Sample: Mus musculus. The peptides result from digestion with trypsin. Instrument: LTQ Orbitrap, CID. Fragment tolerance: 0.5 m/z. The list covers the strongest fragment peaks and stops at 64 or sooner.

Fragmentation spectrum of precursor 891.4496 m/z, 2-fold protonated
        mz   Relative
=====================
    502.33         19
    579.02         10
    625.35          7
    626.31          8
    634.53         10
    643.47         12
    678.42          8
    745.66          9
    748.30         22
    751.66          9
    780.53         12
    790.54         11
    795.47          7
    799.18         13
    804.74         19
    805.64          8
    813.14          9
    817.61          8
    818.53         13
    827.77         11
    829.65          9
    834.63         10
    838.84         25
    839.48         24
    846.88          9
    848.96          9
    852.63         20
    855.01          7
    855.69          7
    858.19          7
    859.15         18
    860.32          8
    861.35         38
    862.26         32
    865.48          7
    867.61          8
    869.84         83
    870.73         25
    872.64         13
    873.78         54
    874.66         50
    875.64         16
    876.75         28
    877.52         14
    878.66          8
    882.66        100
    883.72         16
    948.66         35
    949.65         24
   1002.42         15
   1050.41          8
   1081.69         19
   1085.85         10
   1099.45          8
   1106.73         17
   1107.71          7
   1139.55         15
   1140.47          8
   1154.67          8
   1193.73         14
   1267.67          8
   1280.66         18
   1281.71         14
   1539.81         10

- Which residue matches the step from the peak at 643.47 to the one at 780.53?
  The gap amounts to 137.06; the matching residue is histidine (H) at residue mass 137.06.

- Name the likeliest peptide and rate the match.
  SREESSGTPAHQLNLR (confidence 99%)

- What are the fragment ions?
  502.33 -> b(4)+, 634.53 -> b(12)++, 643.47 -> y(5)+, 780.53 -> y(6)+, 795.47 -> b(15)-H2O++, 834.63 -> b(8)+ or y(7)-NH3+, 882.66 -> p-H2O++, 948.66 -> y(8)+, 949.65 -> y(8)+ 13C, 1002.42 -> b(10)+, 1106.73 -> y(10)+, 1107.71 -> y(10)+ 13C, 1139.55 -> b(11)+, 1140.47 -> b(11)+ 13C, 1193.73 -> y(11)+, 1267.67 -> b(12)+, 1280.66 -> y(12)+, 1281.71 -> y(12)+ 13C

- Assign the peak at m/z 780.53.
  m/z 780.53 is assigned as y(6)+, that is, the last 6 residues (HQLNLR), charge 1+.

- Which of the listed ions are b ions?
  b4, b10, b11 and b12.

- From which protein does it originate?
  Fermitin family homolog 2 (Fermt2, Q8CIB5), residues 409 to 424.